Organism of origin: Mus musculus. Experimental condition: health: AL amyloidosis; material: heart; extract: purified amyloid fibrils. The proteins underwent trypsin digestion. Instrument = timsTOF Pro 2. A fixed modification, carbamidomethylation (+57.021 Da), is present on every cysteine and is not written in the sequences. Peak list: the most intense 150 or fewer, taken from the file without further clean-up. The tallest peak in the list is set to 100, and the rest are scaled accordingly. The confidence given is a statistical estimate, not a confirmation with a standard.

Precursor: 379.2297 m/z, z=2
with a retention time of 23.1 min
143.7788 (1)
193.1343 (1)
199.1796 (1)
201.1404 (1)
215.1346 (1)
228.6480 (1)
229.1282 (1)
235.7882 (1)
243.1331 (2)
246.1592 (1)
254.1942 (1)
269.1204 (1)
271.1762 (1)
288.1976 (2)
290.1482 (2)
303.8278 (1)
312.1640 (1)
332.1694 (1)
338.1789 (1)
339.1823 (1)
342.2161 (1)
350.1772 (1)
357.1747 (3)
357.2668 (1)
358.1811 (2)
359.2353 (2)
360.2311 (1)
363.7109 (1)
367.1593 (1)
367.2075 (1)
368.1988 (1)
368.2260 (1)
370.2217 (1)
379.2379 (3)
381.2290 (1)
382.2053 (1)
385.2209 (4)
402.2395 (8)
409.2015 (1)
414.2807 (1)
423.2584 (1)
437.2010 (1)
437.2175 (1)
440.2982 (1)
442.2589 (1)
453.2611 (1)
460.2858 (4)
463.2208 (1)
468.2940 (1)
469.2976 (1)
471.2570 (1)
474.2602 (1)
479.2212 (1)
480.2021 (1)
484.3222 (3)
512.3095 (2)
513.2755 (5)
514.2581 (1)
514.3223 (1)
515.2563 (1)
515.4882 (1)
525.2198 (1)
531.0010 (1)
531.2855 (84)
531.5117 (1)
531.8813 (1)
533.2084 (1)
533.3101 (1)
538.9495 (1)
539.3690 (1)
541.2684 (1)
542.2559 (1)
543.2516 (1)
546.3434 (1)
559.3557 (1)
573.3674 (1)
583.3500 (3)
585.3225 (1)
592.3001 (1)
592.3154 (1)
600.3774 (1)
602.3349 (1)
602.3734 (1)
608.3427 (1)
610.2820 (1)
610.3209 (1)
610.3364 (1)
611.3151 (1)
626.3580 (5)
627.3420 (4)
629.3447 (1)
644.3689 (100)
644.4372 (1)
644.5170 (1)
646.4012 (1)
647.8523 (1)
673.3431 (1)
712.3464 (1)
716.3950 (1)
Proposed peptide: LLGDLAR, 0.99
Modified residues: none
Precursor error: -6.0 ppm
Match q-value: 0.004
Protein's organism: Mus musculus
Measured neutral mass: 756.445 Da
Peptide ends: one end was not made by the enzyme
Order not shown by the fragments: none
Annotation:
y6	644.3689
y5	531.2855
y5-H2O	513.2755
y6-H2O	626.3580
y6-NH3	627.3420
internal GDLA	357.1747
b6	583.3500
b5	512.3095
y3	359.2353
y2-NH3	229.1282
y4	474.2602
y3-NH3	342.2161
y5-NH3	514.2581
prec-H2O^2+	370.2217
y2	246.1592
a2	199.1796